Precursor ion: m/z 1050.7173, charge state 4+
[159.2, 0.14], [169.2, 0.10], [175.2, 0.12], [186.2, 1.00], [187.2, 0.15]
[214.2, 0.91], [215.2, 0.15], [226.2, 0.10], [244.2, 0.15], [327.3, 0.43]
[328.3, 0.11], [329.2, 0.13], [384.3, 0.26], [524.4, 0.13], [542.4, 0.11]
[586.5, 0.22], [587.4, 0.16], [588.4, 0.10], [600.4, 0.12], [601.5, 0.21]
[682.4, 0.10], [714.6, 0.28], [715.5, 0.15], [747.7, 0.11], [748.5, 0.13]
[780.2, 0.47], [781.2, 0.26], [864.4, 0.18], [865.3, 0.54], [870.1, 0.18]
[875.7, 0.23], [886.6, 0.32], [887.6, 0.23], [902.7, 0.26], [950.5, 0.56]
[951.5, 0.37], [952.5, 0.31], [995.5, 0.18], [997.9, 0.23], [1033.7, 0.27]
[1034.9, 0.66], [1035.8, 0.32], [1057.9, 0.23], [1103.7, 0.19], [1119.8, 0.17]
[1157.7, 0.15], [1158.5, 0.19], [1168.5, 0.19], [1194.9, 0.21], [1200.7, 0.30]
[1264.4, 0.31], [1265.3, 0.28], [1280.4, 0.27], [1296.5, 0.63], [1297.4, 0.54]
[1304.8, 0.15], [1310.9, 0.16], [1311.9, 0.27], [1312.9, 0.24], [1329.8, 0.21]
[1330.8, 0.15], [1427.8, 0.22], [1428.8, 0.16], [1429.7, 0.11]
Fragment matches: {"y1": 175.2, "a2": 186.2, "b2": 214.2, "b3": 327.3, "b4": 384.3, "y11 2+": 601.5, "y13 2+": 714.6, "y14 2+": 780.2, "y9": 950.5, "y9 iso1": 951.5, "y19 2+": 1034.9, "y29 3+ or b19-H2O 2+": 1057.9, "y32 3+": 1157.7, "b23 2+": 1264.4, "y24 2+": 1296.5, "y36 3+ or b12-H2O": 1329.8}
Proposed peptide: NVLGW[Dioxidation]QDANSTEFDPTTSHPVVVDMPEHNPGQM[Oxidation]GGTMR (doubtful, 30%); NVLGW[Dioxidation]QDANSTEFDPTTSHPVVVDMPEHNPGQMGGTM[Oxidation]R (doubtful, 10%); other (tentative, 60%)
Observed mass: 4198.840 Da

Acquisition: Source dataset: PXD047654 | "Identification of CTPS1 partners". The sample was taken from Homo sapiens. enzyme=trypsin. Acquisition: HCD on Orbitrap Fusion. Fragments were measured at unit resolution, so match them within 0.5 m/z.